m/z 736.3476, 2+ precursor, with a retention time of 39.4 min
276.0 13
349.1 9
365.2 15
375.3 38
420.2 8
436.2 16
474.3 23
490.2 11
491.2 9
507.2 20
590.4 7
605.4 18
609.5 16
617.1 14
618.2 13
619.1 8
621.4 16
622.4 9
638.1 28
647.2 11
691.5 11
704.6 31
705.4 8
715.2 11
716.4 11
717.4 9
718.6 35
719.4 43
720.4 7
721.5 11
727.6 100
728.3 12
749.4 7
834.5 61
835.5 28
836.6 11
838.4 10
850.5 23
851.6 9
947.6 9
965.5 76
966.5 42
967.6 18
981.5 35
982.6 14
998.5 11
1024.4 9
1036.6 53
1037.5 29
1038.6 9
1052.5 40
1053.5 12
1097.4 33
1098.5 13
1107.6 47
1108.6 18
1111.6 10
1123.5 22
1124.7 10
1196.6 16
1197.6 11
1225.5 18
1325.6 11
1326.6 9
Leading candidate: YGQAAM[+15.9949]TQMVVEK
Chance of being right: 0.65
Alternative assignments: YGQAAMTQM[+15.9949]VVEK (confidence 0.35)
Source protein: Flotillin (SAMN02745229_00320, A0A1M5QHN4) | Species: Butyrivibrio fibrisolvens
Fragment assignments (top candidate): y2 = 276.0 | b3 = 349.1 | y3 = 375.3 | b4 = 420.2 | y4 = 474.3 | y5 = 605.4 | y6-NH3 = 716.4 | precursor-H2O^2+ = 727.6 | y7 = 834.5 | y7 isotope = 835.5 | y8 = 981.5 | y8 isotope = 982.6 | b9 = 998.5 | y9 = 1052.5 | y9 isotope = 1053.5 | b10 = 1097.4 | b10 isotope = 1098.5 | y10 = 1123.5 | y10 isotope = 1124.7 | b11 = 1196.6 | b11 isotope = 1197.6 | b12 = 1325.6 | b12 isotope = 1326.6

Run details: Experimental condition: medium: YCFA medium. enzyme=trypsin. The method of fragmentation was CID. Low-resolution MS/MS; allow 0.5 m/z on fragment masses.